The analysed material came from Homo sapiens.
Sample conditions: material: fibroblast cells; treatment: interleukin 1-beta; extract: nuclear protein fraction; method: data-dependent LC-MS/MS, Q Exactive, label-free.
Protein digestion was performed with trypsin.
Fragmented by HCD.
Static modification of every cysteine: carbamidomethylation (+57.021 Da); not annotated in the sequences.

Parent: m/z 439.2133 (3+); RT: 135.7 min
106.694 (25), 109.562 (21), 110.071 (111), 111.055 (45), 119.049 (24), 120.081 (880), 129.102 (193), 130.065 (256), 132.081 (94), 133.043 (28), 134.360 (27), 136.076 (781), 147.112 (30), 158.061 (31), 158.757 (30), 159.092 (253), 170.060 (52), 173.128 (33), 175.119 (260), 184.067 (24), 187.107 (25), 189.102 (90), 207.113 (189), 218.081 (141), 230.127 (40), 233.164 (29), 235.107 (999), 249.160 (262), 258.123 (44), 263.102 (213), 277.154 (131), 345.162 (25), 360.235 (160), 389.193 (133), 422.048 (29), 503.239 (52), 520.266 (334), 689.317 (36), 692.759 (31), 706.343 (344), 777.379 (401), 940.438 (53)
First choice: N(deam)FLYAWCGKR
Posterior probability: 99%
Modifications: deamidation on N1
Error: +0.1 ppm
Matched intensity: 78%
Backbone bonds with an ion: 7 of 9
Protein's organism: Homo sapiens
Residues whose order the peaks leave open: N1-F2, G8-K9
Fragment assignments: y1 175.119, y3 360.235, y4 520.266, y5 706.343, y6 777.379, y6++ 389.193, y7 940.438, b2 263.102, y4-NH3 503.239, y5-NH3 689.317, y5-NH3++ 345.162, a2 235.107, int AW-CO 230.127, int LY-CO 249.160, int AW 258.123, int LY 277.154, imm(F) 120.081, imm(C(cam)) 133.043, imm(Y) 136.076, imm(W) 159.092